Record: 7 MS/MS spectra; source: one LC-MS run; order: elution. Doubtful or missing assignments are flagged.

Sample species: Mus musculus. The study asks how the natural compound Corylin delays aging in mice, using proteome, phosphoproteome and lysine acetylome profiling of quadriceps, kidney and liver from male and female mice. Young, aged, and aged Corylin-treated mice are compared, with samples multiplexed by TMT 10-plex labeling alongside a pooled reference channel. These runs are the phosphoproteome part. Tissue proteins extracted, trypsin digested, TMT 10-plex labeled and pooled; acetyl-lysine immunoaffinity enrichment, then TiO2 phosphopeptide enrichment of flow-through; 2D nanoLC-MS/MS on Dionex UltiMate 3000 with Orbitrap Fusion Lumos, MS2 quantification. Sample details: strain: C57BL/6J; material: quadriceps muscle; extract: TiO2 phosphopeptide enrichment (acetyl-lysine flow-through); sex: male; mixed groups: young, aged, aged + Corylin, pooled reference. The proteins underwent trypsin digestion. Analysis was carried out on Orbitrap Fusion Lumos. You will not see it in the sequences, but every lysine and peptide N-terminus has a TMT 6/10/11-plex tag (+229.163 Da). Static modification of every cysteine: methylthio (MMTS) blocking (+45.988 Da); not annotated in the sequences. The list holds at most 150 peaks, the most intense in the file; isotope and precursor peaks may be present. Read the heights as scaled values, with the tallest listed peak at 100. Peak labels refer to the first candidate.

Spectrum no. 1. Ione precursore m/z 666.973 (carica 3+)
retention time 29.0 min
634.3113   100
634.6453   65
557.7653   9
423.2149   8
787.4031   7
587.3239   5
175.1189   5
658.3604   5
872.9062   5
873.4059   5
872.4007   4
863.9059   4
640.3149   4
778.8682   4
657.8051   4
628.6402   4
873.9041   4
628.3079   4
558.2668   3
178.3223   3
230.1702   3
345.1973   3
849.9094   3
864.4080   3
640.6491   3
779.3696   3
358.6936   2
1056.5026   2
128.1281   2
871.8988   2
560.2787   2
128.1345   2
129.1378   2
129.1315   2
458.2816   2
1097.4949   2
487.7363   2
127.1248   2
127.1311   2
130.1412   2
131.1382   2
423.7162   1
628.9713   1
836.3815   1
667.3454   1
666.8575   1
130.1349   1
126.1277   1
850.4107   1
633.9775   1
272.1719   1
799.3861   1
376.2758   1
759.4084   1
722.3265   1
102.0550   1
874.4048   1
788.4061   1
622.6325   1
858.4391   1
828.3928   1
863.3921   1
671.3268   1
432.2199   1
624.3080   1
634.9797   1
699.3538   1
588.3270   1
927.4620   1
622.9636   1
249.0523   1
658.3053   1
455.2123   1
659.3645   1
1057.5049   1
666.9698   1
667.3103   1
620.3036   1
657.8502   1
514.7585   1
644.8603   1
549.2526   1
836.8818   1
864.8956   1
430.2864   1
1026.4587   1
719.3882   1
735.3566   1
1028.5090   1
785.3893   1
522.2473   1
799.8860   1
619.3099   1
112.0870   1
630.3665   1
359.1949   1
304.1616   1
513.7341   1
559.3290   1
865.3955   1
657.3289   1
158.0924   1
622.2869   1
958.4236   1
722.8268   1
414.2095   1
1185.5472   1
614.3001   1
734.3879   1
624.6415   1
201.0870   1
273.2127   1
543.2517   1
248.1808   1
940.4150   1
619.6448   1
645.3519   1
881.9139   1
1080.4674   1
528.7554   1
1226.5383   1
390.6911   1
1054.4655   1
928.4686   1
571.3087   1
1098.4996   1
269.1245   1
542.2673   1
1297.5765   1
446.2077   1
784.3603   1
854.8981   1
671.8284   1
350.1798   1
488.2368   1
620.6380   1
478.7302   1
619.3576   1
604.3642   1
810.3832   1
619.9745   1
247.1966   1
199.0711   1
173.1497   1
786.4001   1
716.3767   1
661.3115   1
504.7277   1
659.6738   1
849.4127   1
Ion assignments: 175.1189 is y1 +R; 304.1616 is y2 +E; 432.2199 is y3 +Q; 560.2787 is y4 +Q; 716.3767 is y5 +R; 358.6936 is y5²⁺; 423.2149 is y6²⁺ +E; 487.7363 is y7²⁺ +E; 345.1973 is b1 +D; 458.2816 is b2 +I; 587.3239 is b3 +E; 658.3604 is b4 +A; 787.4031 is b5 +E; 858.4391 is b6 +A; 158.0924 is y1-NH3; 414.2095 is y3-H2O; 542.2673 is y4-H2O; 543.2517 is y4-NH3; 699.3538 is y5-NH3; 350.1798 is y5-NH3²⁺; 828.3928 is y6-NH3; 478.7302 is y7-H2O²⁺; 522.2473 is y8-H3PO4²⁺; 557.7653 is y9-H3PO4²⁺; 622.2869 is y10-H3PO4²⁺; 657.8051 is y11-H3PO4²⁺; 722.3265 is y12-H3PO4²⁺; 778.8682 is y13-H3PO4²⁺; 927.4620 is b7-H3PO4; 1056.5026 is b8-H3PO4; 1185.5472 is b9-H3PO4; 671.3268 is b10-H3PO4²⁺; 735.3566 is b11-H3PO4²⁺; 799.3861 is b12-H3PO4²⁺; 863.9059 is b13-H3PO4²⁺; 430.2864 is a2; 559.3290 is a3; 630.3665 is a4; 759.4084 is a5; 634.3113 is prec-H3PO4³⁺; 666.9698 is prec³⁺; 201.0870 is int(EA); 102.0550 is immonium E; 112.0870 is immonium R-NH3; 230.1702 is intact tag; 126.1277 is reporter ion; 127.1248 is reporter ion; 127.1311 is reporter ion; 128.1281 is reporter ion; 128.1345 is reporter ion; 129.1315 is reporter ion; 129.1378 is reporter ion; 130.1349 is reporter ion; 130.1412 is reporter ion; 131.1382 is reporter ion; 359.1949 is y5²⁺ isotope; 423.7162 is y6²⁺ isotope; 488.2368 is y7²⁺ isotope; 558.2668 is y9-H3PO4²⁺ isotope; 588.3270 is b3 isotope; 634.6453 is prec-H3PO4³⁺ isotope; 634.9797 is prec-H3PO4³⁺ 2nd isotope; 658.3053 is y11-H3PO4²⁺ isotope; 659.3645 is b4 isotope; 667.3103 is prec³⁺ isotope; 671.8284 is b10-H3PO4²⁺ isotope; 722.8268 is y12-H3PO4²⁺ isotope; 779.3696 is y13-H3PO4²⁺ isotope; 788.4061 is b5 isotope; 799.8860 is b12-H3PO4²⁺ isotope; 864.4080 is b13-H3PO4²⁺ isotope; 928.4686 is b7-H3PO4 isotope; 1057.5049 is b8-H3PO4 isotope
Assignment: DIEAEAS[Phospho]EERQQER, probability 0.99
Mods: phosphorylation on S7; Monoisotopic mass: 1997.8894 Da; Explained intensity: 78%; Specificity: one end was not made by the enzyme

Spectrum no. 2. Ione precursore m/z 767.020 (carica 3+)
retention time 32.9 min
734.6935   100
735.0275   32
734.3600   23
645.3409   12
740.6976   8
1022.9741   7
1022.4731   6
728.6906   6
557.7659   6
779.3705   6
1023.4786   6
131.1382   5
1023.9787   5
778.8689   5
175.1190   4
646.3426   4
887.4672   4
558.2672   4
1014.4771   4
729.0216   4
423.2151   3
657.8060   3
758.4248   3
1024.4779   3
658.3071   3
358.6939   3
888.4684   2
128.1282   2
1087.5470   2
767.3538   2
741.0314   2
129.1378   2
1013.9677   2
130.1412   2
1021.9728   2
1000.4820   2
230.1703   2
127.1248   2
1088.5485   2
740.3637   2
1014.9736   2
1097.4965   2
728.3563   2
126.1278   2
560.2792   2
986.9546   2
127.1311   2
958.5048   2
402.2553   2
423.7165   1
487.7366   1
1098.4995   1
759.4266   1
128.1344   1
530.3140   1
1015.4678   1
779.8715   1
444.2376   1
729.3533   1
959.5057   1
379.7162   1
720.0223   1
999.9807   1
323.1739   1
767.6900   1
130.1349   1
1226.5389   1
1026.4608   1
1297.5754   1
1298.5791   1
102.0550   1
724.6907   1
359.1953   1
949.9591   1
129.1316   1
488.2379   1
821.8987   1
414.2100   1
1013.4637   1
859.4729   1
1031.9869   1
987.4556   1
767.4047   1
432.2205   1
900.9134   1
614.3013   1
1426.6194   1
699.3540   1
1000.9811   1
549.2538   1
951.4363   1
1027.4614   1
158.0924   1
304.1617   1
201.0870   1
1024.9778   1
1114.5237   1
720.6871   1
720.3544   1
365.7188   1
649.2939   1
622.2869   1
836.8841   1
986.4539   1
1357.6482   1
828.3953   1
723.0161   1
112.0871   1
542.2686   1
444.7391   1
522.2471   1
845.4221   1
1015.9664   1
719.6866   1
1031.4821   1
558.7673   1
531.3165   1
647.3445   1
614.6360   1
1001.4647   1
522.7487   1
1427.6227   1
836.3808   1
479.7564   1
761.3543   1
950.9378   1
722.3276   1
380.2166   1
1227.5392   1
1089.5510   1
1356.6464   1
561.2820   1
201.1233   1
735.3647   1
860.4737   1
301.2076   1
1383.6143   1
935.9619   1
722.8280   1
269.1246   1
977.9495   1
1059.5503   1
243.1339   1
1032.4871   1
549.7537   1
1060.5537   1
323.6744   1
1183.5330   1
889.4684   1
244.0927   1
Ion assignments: 175.1190 is y1 +R; 1026.4608 is b8; 1097.4965 is b9 +A; 549.2538 is b9²⁺; 158.0924 is y1-NH3; 1013.4637 is y9-NH3; 951.4363 is b7-H2O; 1013.9677 is b19-H3PO4²⁺; 734.3600 is prec-H3PO4³⁺; 761.3543 is prec-NH3³⁺; 102.0550 is immonium E; 112.0871 is immonium R-NH3; 230.1703 is intact tag; 126.1278 is reporter ion; 127.1248 is reporter ion; 127.1311 is reporter ion; 128.1282 is reporter ion; 128.1344 is reporter ion; 129.1316 is reporter ion; 129.1378 is reporter ion; 130.1349 is reporter ion; 130.1412 is reporter ion; 131.1382 is reporter ion; 549.7537 is b9²⁺ isotope; 1014.4771 is b19-H3PO4²⁺ isotope; 1014.9736 is b19-H3PO4²⁺ 2nd isotope; 1015.4678 is b19-H3PO4²⁺ 3rd isotope; 1027.4614 is b8 isotope; 1098.4995 is b9 isotope
Assignment: S[Phospho]SQGSGRGAGN[Deamidated]RPGMEVDAR, probability 0.25 / S[Phospho]SQGSGRGAGNRPGMEVDAR as its M+1 isotope, probability 0.10 / SS[Phospho]QGSGRGAGNRPGMEVDAR as its M+1 isotope, probability 0.10 / VCNAVVSGLS[Phospho]SGQEYQFR, probability 0.10

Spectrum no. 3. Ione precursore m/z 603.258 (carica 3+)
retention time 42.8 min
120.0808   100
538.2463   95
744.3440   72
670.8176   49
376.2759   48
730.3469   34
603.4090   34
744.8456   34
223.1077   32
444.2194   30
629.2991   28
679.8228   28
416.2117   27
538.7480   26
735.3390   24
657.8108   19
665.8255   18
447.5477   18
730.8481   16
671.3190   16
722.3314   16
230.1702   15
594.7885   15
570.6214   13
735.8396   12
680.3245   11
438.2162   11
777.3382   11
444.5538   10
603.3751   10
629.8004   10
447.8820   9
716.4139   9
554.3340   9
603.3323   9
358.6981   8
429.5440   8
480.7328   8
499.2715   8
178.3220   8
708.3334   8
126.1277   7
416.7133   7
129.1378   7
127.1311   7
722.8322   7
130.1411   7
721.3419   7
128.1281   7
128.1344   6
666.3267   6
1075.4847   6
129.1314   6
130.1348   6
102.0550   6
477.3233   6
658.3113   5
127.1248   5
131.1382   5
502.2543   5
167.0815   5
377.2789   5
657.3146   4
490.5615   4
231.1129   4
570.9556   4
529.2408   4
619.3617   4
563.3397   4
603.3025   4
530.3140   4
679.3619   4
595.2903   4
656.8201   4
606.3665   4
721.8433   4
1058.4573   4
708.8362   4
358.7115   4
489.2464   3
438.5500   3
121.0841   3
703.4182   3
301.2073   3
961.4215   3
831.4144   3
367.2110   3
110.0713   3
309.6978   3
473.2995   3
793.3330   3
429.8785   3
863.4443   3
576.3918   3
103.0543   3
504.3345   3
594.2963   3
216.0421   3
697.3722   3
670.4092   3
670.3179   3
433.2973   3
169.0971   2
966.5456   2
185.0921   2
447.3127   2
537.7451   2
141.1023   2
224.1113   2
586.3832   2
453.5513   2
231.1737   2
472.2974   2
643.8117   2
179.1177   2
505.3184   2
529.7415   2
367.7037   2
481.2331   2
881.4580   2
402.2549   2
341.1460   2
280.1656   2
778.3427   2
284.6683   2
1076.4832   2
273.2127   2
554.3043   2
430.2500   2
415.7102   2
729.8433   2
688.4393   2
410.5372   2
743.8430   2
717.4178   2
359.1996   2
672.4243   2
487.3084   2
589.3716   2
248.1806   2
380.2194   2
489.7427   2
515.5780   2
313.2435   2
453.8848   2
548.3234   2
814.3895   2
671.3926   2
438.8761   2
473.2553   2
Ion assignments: 223.1077 is y2 +FG; 301.2073 is b1 +A; 358.6981 is b5²⁺; 831.4144 is b6 +D; 416.2117 is b6²⁺; 480.7328 is b7²⁺ +E; 1075.4847 is b8 +D; 538.2463 is b8²⁺; 594.7885 is b9²⁺ +I; 793.3330 is b12²⁺ +S[Phospho]TE; 814.3895 is b6-NH3; 1058.4573 is b8-NH3; 529.2408 is b8-H2O²⁺; 629.2991 is b10-H3PO4²⁺; 679.8228 is b11-H3PO4²⁺; 744.3440 is b12-H3PO4²⁺; 273.2127 is a1; 102.0550 is immonium E; 120.0808 is immonium F; 230.1702 is intact tag; 126.1277 is reporter ion; 127.1248 is reporter ion; 127.1311 is reporter ion; 128.1281 is reporter ion; 128.1344 is reporter ion; 129.1314 is reporter ion; 129.1378 is reporter ion; 130.1348 is reporter ion; 130.1411 is reporter ion; 131.1382 is reporter ion; 121.0841 is immonium F isotope; 224.1113 is y2 isotope; 231.1737 is intact tag isotope; 359.1996 is b5²⁺ isotope; 416.7133 is b6²⁺ isotope; 481.2331 is b7²⁺ isotope; 529.7415 is b8-H2O²⁺ isotope; 538.7480 is b8²⁺ isotope; 595.2903 is b9²⁺ isotope; 629.8004 is b10-H3PO4²⁺ isotope; 680.3245 is b11-H3PO4²⁺ isotope; 744.8456 is b12-H3PO4²⁺ isotope; 1076.4832 is b8 isotope
Assignment: ASRGDDEDIS[Phospho]TEFG, probability 0.95
Mods: phosphorylation on S10; Monoisotopic mass: 1806.7512 Da; Explained intensity: 48%; Specificity: one end was not made by the enzyme

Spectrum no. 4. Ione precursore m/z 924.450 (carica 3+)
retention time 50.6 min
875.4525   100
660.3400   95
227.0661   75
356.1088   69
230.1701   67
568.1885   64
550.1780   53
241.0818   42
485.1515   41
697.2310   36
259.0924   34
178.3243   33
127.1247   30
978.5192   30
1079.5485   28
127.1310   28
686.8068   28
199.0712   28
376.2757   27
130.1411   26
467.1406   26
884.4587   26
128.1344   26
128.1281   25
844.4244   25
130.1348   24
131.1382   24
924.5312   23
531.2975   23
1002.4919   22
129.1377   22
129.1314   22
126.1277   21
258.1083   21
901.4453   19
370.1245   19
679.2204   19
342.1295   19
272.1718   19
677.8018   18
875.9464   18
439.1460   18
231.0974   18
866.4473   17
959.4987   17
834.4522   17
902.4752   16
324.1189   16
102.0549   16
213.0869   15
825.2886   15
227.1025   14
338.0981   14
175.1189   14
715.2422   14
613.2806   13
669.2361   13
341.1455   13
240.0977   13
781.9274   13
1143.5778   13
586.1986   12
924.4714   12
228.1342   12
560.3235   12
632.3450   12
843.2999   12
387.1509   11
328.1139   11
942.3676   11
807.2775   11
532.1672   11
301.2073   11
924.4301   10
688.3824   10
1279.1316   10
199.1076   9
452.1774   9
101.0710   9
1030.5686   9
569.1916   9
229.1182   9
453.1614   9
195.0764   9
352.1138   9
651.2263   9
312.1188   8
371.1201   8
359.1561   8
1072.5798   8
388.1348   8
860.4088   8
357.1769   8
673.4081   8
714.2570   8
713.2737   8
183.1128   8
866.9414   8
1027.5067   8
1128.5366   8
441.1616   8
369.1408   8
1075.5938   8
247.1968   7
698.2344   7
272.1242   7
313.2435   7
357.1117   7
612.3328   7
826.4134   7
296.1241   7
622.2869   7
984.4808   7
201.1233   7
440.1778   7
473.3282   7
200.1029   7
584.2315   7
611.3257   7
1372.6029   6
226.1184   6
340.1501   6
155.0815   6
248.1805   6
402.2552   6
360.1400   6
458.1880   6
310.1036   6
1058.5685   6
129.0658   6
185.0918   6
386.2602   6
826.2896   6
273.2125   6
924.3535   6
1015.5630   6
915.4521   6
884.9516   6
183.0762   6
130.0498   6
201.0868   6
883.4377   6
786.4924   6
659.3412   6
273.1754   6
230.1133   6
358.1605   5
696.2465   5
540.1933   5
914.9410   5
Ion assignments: 1075.5938 is y8; 301.2073 is b1 +A; 402.2552 is b2 +T; 531.2975 is b3 +E; 660.3400 is b4 +E; 844.4244 is b6 +PS; 901.4453 is b7 +G; 1002.4919 is b8 +T; 1027.5067 is b15²⁺; 1128.5366 is b17²⁺ +SD; 272.1242 is y3-NH3; 1058.5685 is y8-NH3; 826.4134 is b6-H2O; 883.4377 is b7-H2O; 984.4808 is b8-H2O; 1372.6029 is b12-H3PO4; 978.5192 is b15-H3PO4²⁺; 1079.5485 is b17-H3PO4²⁺; 1143.5778 is b18-H3PO4²⁺; 273.2125 is a1; 632.3450 is a4; 101.0710 is immonium Q; 102.0549 is immonium E; 230.1701 is intact tag; 126.1277 is reporter ion; 127.1247 is reporter ion; 127.1310 is reporter ion; 128.1281 is reporter ion; 128.1344 is reporter ion; 129.1314 is reporter ion; 129.1377 is reporter ion; 130.1348 is reporter ion; 130.1411 is reporter ion; 131.1382 is reporter ion
Assignment: ATEEPSGTGS[Phospho]DELIKSDQVNGV, probability 0.85
Mods: phosphorylation on S10; Monoisotopic mass: 2770.3316 Da; Explained intensity: 29%; Specificity: one end was not made by the enzyme

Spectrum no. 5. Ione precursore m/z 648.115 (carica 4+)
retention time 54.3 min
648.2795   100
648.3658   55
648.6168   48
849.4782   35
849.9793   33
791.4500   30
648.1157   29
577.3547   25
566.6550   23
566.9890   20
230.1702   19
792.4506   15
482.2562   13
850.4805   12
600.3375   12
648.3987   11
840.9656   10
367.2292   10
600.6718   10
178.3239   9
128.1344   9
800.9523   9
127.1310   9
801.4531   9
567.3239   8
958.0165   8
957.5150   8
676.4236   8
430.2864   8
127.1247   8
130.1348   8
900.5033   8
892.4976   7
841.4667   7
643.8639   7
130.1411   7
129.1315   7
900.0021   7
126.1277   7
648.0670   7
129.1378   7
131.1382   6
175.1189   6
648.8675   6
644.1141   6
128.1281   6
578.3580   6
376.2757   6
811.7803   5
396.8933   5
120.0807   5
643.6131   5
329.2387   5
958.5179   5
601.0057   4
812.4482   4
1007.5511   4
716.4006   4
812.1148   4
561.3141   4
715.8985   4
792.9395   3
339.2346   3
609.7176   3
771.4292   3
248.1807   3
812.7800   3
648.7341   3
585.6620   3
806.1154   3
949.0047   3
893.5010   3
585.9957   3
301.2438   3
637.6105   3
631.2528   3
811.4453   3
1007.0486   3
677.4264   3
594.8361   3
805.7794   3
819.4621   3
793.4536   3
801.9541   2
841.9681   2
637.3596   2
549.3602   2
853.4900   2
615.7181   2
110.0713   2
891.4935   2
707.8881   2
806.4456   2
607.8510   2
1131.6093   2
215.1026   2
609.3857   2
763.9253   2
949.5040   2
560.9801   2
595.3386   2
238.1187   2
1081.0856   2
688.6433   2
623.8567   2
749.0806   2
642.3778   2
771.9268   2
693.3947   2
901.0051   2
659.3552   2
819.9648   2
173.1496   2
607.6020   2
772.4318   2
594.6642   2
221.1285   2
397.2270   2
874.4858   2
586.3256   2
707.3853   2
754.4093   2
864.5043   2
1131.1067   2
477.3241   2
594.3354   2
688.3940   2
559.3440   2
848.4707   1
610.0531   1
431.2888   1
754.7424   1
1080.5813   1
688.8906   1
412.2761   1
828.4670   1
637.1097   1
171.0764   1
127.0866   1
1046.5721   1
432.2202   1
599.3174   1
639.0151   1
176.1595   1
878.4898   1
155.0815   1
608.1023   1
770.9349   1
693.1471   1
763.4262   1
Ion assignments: 175.1189 is y1 +R; 432.2202 is y3 +QE; 594.8361 is y7²⁺; 396.8933 is y7³⁺; 659.3552 is y8²⁺ +E; 715.8985 is y9²⁺ +I; 800.9523 is y11²⁺ +GI; 849.4782 is y12²⁺ +P; 566.6550 is y12³⁺; 900.0021 is y13²⁺ +T; 600.3375 is y13³⁺; 957.5150 is y14²⁺ +D; 1007.0486 is y15²⁺ +V; 1080.5813 is y16²⁺ +F; 1131.1067 is y17²⁺ +T; 754.4093 is y17³⁺; 329.2387 is b1 +V; 430.2864 is b2 +T; 577.3547 is b3 +F; 676.4236 is b4 +V; 791.4500 is b5 +D; 892.4976 is b6 +T; 1046.5721 is b8 +PG; 805.7794 is b17³⁺; 707.3853 is y9-NH3²⁺; 763.9253 is y10-NH3²⁺; 840.9656 is y12-NH3²⁺; 891.4935 is y13-NH3²⁺; 949.0047 is y14-NH3²⁺; 412.2761 is b2-H2O; 559.3440 is b3-H2O; 874.4858 is b6-H2O; 301.2438 is a1; 549.3602 is a3; 864.5043 is a6; 643.6131 is prec-H2O⁴⁺; 643.8639 is prec-NH3⁴⁺; 648.1157 is prec⁴⁺; 127.0866 is int(PG-CO); 155.0815 is int(PG); 215.1026 is int(VD); 120.0807 is immonium F; 230.1702 is intact tag; 126.1277 is reporter ion; 127.1247 is reporter ion; 127.1310 is reporter ion; 128.1281 is reporter ion; 128.1344 is reporter ion; 129.1315 is reporter ion; 129.1378 is reporter ion; 130.1348 is reporter ion; 130.1411 is reporter ion; 131.1382 is reporter ion; 397.2270 is y7³⁺ isotope; 431.2888 is b2 isotope; 566.9890 is y12³⁺ isotope; 567.3239 is y12³⁺ 2nd isotope; 578.3580 is b3 isotope; 595.3386 is y7²⁺ isotope; 600.6718 is y13³⁺ isotope; 601.0057 is y13³⁺ 2nd isotope; 644.1141 is prec-NH3⁴⁺ isotope; 648.3658 is prec⁴⁺ isotope; 648.6168 is prec⁴⁺ 2nd isotope; 648.8675 is prec⁴⁺ 3rd isotope; 677.4264 is b4 isotope; 707.8881 is y9-NH3²⁺ isotope; 716.4006 is y9²⁺ isotope; 754.7424 is y17³⁺ isotope; 792.4506 is b5 isotope; 793.4536 is b5 2nd isotope; 801.4531 is y11²⁺ isotope; 801.9541 is y11²⁺ 2nd isotope; 806.1154 is b17³⁺ isotope; 806.4456 is b17³⁺ 2nd isotope; 841.4667 is y12-NH3²⁺ isotope; 841.9681 is y12-NH3²⁺ 2nd isotope; 849.9793 is y12²⁺ isotope; 850.4805 is y12²⁺ 2nd isotope; 893.5010 is b6 isotope; 900.5033 is y13²⁺ isotope; 901.0051 is y13²⁺ 2nd isotope; 949.5040 is y14-NH3²⁺ isotope; 958.0165 is y14²⁺ isotope; 958.5179 is y14²⁺ 2nd isotope; 1007.5511 is y15²⁺ isotope; 1081.0856 is y16²⁺ isotope; 1131.6093 is y17²⁺ isotope
Assignment: VTFVDTPGIIEN[Deamidated]RKQQER, probability 0.50 / VTFVDTPGIIENRKQ[Deamidated]QER, probability 0.45 / VTFVDTPGIIENRKQQ[Deamidated]ER, probability 0.05

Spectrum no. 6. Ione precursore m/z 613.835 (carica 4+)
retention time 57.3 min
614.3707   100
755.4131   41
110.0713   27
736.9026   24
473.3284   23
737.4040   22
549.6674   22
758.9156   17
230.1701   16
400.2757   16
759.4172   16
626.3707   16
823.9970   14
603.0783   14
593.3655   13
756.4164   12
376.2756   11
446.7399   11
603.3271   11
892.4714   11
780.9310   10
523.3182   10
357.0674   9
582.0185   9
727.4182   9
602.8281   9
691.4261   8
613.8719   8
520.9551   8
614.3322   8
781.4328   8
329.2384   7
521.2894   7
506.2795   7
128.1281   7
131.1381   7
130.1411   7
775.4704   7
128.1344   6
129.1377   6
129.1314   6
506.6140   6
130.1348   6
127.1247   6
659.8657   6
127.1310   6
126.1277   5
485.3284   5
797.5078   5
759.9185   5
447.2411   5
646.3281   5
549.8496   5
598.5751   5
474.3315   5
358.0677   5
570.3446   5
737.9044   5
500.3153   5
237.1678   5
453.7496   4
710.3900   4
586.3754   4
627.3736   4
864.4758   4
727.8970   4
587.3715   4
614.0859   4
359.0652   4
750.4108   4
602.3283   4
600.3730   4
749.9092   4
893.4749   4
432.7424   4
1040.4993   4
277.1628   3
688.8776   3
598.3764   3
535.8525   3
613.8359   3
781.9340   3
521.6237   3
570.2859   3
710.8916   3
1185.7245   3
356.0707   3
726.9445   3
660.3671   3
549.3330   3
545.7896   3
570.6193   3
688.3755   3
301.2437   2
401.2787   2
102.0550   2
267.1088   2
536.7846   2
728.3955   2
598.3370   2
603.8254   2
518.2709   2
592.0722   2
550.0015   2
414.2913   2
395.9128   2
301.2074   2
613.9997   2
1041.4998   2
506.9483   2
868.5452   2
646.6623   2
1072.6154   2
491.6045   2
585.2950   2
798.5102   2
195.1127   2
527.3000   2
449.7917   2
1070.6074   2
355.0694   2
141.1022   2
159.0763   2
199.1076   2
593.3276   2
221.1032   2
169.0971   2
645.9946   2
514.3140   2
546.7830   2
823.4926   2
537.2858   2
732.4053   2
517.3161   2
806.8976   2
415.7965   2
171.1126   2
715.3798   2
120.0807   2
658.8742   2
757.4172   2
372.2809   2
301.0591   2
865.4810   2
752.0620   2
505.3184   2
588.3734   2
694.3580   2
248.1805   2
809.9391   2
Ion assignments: 376.2756 is y1 +K; 473.3284 is y2 +P; 237.1678 is y2²⁺; 587.3715 is y3 +N; 797.5078 is y5 +PL; 868.5452 is y6 +A; 518.2709 is y7²⁺ +E[Cation:Ca]; 732.4053 is y11²⁺; 780.9310 is y12²⁺ +P; 329.2384 is b1 +V; 400.2757 is b2 +A; 626.3707 is b4 +PE; 755.4131 is b5 +E; 892.4714 is b6 +H; 446.7399 is b6²⁺; 545.7896 is b8²⁺ +PT; 602.3283 is b9²⁺ +L; 658.8742 is b10²⁺ +L; 570.3446 is y3-NH3; 536.7846 is b8-H2O²⁺; 593.3276 is b9-H2O²⁺; 301.2437 is a1; 372.2809 is a2; 598.3764 is a4; 727.4182 is a5; 864.4758 is a6; 613.8359 is prec⁴⁺; 102.0550 is immonium E; 110.0713 is immonium H; 230.1701 is intact tag; 126.1277 is reporter ion; 127.1247 is reporter ion; 127.1310 is reporter ion; 128.1281 is reporter ion; 128.1344 is reporter ion; 129.1314 is reporter ion; 129.1377 is reporter ion; 130.1348 is reporter ion; 130.1411 is reporter ion; 131.1381 is reporter ion; 401.2787 is b2 isotope; 447.2411 is b6²⁺ isotope; 474.3315 is y2 isotope; 537.2858 is b8-H2O²⁺ isotope; 588.3734 is y3 isotope; 614.0859 is prec⁴⁺ isotope; 614.3322 is prec⁴⁺ 2nd isotope; 627.3736 is b4 isotope; 756.4164 is b5 isotope; 757.4172 is b5 2nd isotope; 781.4328 is y12²⁺ isotope; 781.9340 is y12²⁺ 2nd isotope; 798.5102 is y5 isotope; 865.4810 is a6 isotope; 893.4749 is b6 isotope
Assignment: VAPEEHPTLLTEAPLNPK and a calcium ion in place of two protons (+37.947 Da), position not fixed by the fragments, probability 0.90

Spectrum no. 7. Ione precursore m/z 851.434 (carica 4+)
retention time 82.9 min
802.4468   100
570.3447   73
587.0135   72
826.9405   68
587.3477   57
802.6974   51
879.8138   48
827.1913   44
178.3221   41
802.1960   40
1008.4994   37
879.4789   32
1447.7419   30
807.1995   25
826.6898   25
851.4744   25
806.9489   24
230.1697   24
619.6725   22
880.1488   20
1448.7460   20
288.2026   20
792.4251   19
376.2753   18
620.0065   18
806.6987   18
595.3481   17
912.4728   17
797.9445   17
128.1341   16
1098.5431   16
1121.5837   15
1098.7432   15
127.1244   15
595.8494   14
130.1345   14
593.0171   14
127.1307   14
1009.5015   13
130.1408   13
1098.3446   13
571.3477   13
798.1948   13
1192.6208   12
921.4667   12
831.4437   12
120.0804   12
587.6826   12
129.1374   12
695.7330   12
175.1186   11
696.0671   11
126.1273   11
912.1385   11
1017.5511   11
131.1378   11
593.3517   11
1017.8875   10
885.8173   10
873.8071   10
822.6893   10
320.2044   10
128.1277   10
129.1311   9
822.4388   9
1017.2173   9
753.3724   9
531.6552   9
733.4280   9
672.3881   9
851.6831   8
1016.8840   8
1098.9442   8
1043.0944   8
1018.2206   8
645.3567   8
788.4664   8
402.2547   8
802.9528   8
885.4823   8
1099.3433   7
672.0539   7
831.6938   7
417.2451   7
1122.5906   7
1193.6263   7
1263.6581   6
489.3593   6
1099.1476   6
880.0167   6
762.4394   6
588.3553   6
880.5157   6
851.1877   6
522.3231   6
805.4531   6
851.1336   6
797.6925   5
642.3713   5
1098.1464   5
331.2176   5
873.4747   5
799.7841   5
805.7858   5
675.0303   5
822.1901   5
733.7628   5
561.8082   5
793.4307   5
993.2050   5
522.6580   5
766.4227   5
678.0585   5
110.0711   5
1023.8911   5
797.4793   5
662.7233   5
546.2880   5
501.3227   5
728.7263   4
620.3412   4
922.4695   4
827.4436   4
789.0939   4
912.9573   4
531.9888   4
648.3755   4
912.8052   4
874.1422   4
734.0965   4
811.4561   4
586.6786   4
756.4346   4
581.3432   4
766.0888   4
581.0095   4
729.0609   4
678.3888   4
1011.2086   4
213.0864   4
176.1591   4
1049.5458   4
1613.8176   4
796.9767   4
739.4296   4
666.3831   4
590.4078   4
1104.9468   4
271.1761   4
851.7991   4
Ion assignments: 175.1186 is y1 +R; 288.2026 is y2 +L; 417.2451 is y3 +E; 546.2880 is y4 +E; 645.3567 is y5 +V; 792.4251 is y6 +F; 921.4667 is y7 +E; 1008.4994 is y8 +S; 1121.5837 is y9 +L; 1192.6208 is y10 +A; 1263.6581 is y11 +A; 1447.7419 is y13 +PS; 912.1385 is y22³⁺; 331.2176 is b1 +T; 402.2547 is b2 +A; 501.3227 is b3 +V; 271.1761 is y2-NH3; 1613.8176 is y15-H3PO4; 570.3447 is b4-H3PO4; 561.8082 is b9-H3PO4²⁺; 796.9767 is b11-H3PO4²⁺; 885.4823 is b12-H2O²⁺; 826.6898 is prec-H3PO4⁴⁺; 851.1877 is prec⁴⁺; 120.0804 is immonium F; 230.1697 is intact tag; 126.1273 is reporter ion; 127.1244 is reporter ion; 127.1307 is reporter ion; 128.1277 is reporter ion; 128.1341 is reporter ion; 129.1311 is reporter ion; 129.1374 is reporter ion; 130.1345 is reporter ion; 130.1408 is reporter ion; 131.1378 is reporter ion; 571.3477 is b4-H3PO4 isotope; 793.4307 is y6 isotope; 797.4793 is b11-H3PO4²⁺ isotope; 826.9405 is prec-H3PO4⁴⁺ isotope; 827.1913 is prec-H3PO4⁴⁺ 2nd isotope; 827.4436 is prec-H3PO4⁴⁺ 3rd isotope; 912.4728 is y22³⁺ isotope; 912.8052 is y22³⁺ 2nd isotope; 922.4695 is y7 isotope; 1009.5015 is y8 isotope; 1122.5906 is y9 isotope; 1193.6263 is y10 isotope; 1448.7460 is y13 isotope
Assignment: TAVS[Phospho]PPSRDKLPS[Phospho]PSAALSEFVEELR as its M+1 isotope, probability 0.95
Mods: phosphorylation on S4 and phosphorylation on S13; Monoisotopic mass: 3400.7086 Da; Explained intensity: 37%